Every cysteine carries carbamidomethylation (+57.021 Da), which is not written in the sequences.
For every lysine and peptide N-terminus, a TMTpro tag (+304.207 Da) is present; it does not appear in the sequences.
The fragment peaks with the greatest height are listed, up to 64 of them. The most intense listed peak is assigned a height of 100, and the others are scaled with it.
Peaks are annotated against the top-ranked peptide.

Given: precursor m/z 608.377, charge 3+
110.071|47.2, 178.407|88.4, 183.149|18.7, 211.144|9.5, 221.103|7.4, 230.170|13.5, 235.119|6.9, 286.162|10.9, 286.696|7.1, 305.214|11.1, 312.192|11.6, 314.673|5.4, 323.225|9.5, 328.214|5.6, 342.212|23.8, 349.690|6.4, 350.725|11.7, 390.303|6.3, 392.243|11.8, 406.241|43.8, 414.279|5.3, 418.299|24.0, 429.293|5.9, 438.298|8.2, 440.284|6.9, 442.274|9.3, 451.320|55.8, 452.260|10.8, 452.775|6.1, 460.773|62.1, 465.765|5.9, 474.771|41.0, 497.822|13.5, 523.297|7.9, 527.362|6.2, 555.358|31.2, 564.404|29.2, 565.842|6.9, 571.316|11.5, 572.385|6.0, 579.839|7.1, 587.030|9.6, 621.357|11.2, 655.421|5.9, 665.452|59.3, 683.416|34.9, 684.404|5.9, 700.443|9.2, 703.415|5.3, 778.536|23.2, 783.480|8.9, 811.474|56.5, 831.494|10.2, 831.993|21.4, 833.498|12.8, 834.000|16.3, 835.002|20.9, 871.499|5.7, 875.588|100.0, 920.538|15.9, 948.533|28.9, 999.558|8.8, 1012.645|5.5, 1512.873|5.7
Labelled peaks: {"451.320": "y1 +K", "564.404": "y2 +L", "665.452": "y3 +T", "778.536": "y4 +L", "875.588": "y5 +P", "438.298": "y5²⁺", "1012.645": "y6 +H", "703.415": "y9²⁺ +HQQ", "418.299": "b1 +L", "555.358": "b2 +H", "683.416": "b3 +Q", "342.212": "b3²⁺", "811.474": "b4 +Q", "406.241": "b4²⁺", "948.533": "b5 +H", "474.771": "b5²⁺", "523.297": "b6²⁺ +P", "579.839": "b7²⁺ +L", "429.293": "y5-H2O²⁺", "497.822": "y6-H2O²⁺", "465.765": "b5-H2O²⁺", "621.357": "b8-H2O²⁺", "390.303": "a1", "527.362": "a2", "655.421": "a3", "783.480": "a4", "920.538": "a5", "183.149": "internal-PL-CO", "211.144": "internal-PL", "235.119": "internal-HP", "312.192": "internal-PLT", "110.071": "imm. H", "305.214": "tag ion"}
Hits: {"LHQQHPLTLK": "99%"}
Modified residues: only the fixed ones
Molecular formula: C71[13C]14H141N19[15N]4O20
Monoisotopic mass: 1822.1074 Da
Explained intensity: 64%
Backbone bonds with an ion: 9 of 9
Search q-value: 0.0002
Protein: Protein kinase C zeta type (PRKCZ, Q05513)
Protein positions: 50-59
Organism: Homo sapiens
Neutral mass: 1822.109 Da
Residues whose order the peaks leave open: none

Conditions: The origin of the sample is Homo sapiens. Sample conditions: strain: HCT116; material: cell lysate; extract: soluble fraction after 48-58 °C heat gradient; multiplexed treatments: water control, O-acetyl-ADP-ribose, ADP-ribose, nicotinamide, NAD, AMP (1 mM each). Proteolytic enzyme: trypsin. MS2 spectra: HCD, acquired on Orbitrap Fusion Lumos.